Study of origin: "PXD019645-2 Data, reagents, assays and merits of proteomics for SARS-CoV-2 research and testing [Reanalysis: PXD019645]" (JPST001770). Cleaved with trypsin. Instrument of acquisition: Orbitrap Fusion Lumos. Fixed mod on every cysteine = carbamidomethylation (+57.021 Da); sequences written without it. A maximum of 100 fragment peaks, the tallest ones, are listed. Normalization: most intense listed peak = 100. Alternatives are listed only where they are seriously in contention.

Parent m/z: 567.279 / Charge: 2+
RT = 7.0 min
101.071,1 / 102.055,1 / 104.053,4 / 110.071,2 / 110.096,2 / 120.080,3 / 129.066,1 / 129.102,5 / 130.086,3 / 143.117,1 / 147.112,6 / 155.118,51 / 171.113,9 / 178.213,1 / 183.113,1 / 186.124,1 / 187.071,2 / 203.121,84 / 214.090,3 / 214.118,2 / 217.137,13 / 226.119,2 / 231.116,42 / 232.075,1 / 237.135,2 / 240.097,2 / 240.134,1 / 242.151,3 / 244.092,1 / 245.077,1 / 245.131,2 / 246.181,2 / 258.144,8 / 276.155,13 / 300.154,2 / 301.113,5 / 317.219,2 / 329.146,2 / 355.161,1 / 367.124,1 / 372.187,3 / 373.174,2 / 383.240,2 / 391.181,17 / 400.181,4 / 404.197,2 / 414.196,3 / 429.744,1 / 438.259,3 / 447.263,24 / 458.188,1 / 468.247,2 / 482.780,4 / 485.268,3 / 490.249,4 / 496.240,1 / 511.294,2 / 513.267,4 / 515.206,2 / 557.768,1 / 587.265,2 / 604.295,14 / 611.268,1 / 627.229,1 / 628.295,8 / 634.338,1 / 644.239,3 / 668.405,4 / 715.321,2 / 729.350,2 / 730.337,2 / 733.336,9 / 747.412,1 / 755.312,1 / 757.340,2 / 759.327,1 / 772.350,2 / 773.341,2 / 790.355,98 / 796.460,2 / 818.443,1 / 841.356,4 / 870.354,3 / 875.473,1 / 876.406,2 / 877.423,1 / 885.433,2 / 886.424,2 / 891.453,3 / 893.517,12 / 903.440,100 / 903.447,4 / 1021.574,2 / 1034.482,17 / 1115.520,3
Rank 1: VMIGENVDEK (prob. 0.99)
Modifications: none
Calculated mass: 1132.5434 Da
Intensity explained: 70%
Backbone bonds with an ion: 9 of 9
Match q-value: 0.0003
Order taken from the database: none
Identified fragments: 903.440 y8; 790.355 y7; 203.121 a2; 231.116 b2; 1034.482 y9; 391.181 y3; 604.295 y5; 276.155 y2; 217.137 internal MI-CO; 733.336 y6; 171.113 internal IG; 258.144 y2-H2O; 147.112 y1; 129.102 y1-H2O; 301.113 internal GEN; 490.249 y4; 400.181 internal GENV; 104.053 immonium M; 130.086 y1-NH3; 414.196 internal IGEN; 245.131 internal MI; 715.321 y6-H2O; 300.154 internal IGE; 885.433 y8-H2O; 772.350 y7-H2O; 214.118 internal NV; 329.146 internal NVD; 187.071 internal GE; 373.174 y3-H2O; 587.265 y5-NH3; 186.124 internal NV-CO; 245.077 internal DE; 458.188 internal ENVD; 143.117 internal IG-CO; 102.055 immonium E; 244.092 internal EN